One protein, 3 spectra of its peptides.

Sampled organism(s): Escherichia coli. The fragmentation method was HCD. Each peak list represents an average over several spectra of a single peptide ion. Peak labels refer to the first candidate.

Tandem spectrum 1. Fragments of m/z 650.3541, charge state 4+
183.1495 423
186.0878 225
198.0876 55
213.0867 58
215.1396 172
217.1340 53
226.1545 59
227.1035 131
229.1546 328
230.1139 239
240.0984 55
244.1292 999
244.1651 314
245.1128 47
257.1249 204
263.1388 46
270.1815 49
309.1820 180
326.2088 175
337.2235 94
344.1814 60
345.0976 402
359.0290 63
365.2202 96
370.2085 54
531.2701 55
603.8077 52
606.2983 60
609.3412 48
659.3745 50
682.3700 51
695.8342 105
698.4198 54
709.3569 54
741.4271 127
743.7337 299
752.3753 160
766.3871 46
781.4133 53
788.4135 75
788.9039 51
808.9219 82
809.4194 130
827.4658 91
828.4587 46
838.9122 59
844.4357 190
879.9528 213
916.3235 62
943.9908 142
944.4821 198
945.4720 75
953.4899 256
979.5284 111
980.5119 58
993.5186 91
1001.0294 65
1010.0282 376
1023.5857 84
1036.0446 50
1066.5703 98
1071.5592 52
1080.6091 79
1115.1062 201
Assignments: 244.1651 y2 +PK; 698.4198 y6; 827.4658 y7 +E; 1023.5857 y9 +PV; 695.8342 y12^2 +AE(+37.96)E; 752.3753 y13^2 +L; 808.9219 y14^2 +L; 844.4357 y15^2 +A; 879.9528 y16^2 +A; 953.4899 y17^2 +F; 1010.0282 y18^2 +L; 1066.5703 y19^2 +I; 1115.1062 y20^2 +P; 186.0878 b2 +NA; 257.1249 b3 +A; 370.2085 b4 +L; 226.1545 y2-H2O; 326.2088 y3-NH3; 944.4821 y17-H2O^2; 1001.0294 y18-H2O^2; 240.0984 b3-NH3; 809.4194 y14^2 isotope; 828.4587 y7 isotope
Top candidate: NAALPILFAALLAEEPVEIQNVPK, carrying a potassium ion in place of a proton (+37.956 Da) at an undetermined site
Assignment confidence: confident, 99%
Not ruled out: none

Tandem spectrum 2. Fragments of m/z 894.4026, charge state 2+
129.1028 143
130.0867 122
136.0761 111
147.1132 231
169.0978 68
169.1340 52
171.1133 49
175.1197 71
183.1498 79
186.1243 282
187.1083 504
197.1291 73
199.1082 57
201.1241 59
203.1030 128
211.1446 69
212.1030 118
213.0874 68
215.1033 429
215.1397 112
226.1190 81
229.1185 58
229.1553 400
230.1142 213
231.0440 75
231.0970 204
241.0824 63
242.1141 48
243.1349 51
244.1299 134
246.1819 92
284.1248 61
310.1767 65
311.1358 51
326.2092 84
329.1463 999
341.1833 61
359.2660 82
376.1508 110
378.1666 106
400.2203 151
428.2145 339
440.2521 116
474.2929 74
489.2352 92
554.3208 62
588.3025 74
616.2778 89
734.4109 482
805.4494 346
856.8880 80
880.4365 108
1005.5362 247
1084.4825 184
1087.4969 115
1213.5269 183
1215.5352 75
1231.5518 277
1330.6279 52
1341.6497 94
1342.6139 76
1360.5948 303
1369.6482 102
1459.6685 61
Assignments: 147.1132 y1 +K; 246.1819 y2 +V; 359.2660 y3 +L; 474.2929 y4 +D; 734.4109 y6 +PY; 805.4494 y7 +A; 1213.5269 y8 +C(+305.07); 1360.5948 y9 +F; 1459.6685 y10 +V; 215.1033 b2 +DV; 329.1463 b3 +N; 428.2145 b4 +V; 129.1028 y1-H2O; 130.0867 y1-NH3; 229.1553 y2-NH3; 311.1358 b3-H2O; 187.1083 a2; 400.2203 a4; 169.0978 internal AP; 201.1241 internal DL-CO; 229.1185 internal DL; 376.1508 internal PYD; 489.2352 internal PYDL; 588.3025 internal PYDLV; 136.0761 imm Y
Top candidate: DVNVFC(+305.07)APYDLVK
Assignment confidence: confident, 99%
Not ruled out: none

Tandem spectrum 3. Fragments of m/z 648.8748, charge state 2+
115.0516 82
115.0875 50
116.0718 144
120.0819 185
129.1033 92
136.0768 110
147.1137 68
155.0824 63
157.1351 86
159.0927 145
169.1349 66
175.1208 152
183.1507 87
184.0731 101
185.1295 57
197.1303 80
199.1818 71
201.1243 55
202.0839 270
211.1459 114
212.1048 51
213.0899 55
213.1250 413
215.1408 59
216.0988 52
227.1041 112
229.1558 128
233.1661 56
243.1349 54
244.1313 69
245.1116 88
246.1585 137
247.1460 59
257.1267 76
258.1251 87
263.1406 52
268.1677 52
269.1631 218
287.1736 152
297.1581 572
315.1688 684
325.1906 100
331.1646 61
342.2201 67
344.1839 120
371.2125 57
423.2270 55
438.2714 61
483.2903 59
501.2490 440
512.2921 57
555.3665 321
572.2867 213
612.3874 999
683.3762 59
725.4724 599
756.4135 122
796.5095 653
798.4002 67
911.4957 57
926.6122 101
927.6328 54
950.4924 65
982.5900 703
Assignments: 175.1208 y1 +R; 246.1585 y2 +A; 555.3665 y5 +PLV; 612.3874 y6 +G; 725.4724 y7 +L; 796.5095 y8 +A; 982.5900 y9 +W; 115.0516 b1 +(+43.01)-A; 202.0839 b2 +S; 315.1688 b3 +I; 501.2490 b4 +W; 572.2867 b5 +A; 483.2903 y9-NH3^2; 184.0731 b2-H2O; 297.1581 b3-H2O; 287.1736 a3; 155.0824 internal GP; 157.1351 internal AL-CO; 183.1507 internal PL-CO; 185.1295 internal AL; 201.1243 internal SI; 211.1459 internal PL; 258.1251 internal WA; 268.1677 internal LGP; 371.2125 internal IWA; 159.0927 imm W
Top candidate: (+43.01)-ASIWALGPLVAR
Assignment confidence: confident, 99%
Not ruled out: none

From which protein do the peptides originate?
UDP-N-acetylglucosamine 1-carboxyvinyltransferase (murA, P0A749).

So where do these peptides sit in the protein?
NAALPILFAALLAEEPVEIQNVPK (23-46), DVNVFCAPYDLVK (76-88), ASIWALGPLVAR (92-103).

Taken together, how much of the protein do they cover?
12% coverage, from 49 of 419 residues.